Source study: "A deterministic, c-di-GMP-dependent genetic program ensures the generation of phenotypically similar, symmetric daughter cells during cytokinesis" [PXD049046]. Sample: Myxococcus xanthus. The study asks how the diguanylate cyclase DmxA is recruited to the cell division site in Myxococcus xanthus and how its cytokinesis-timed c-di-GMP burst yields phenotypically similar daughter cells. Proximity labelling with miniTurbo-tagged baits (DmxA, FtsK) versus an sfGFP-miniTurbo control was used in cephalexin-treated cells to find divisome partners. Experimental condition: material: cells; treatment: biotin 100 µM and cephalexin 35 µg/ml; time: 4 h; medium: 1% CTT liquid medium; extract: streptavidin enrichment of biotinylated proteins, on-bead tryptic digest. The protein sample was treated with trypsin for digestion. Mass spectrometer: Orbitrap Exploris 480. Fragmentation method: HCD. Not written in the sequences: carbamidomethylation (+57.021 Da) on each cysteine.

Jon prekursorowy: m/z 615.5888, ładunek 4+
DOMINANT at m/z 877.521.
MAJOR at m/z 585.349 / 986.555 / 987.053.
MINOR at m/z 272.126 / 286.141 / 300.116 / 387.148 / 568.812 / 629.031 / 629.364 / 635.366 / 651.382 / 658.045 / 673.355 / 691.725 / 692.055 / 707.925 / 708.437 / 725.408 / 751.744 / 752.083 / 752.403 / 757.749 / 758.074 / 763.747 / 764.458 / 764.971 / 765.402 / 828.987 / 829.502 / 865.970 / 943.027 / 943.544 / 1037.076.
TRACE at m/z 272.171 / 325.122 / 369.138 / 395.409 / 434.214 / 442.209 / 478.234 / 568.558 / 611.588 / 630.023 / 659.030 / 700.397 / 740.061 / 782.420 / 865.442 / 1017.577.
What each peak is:
1017.577 y8
651.382 y10^2
707.925 y11^2
764.458 y12^2
828.987 y13^2
877.521 y14^2
585.349 y14^3
943.027 y15^2
629.031 y15^3
986.555 y16^2
658.045 y16^3
1037.076 y17^2
691.725 y17^3
725.408 y18^3
763.747 y19^3
286.141 b3
629.364 y15^3 isotope
692.055 y17^3 isotope
987.053 y16^2 isotope
Match: GLDTTSMPELLKRPEVLQLYR - 99%
Mods: none
Molecular formula: C109H183N29O33S
Error: +0.3 ppm
Bond coverage: 11 of 20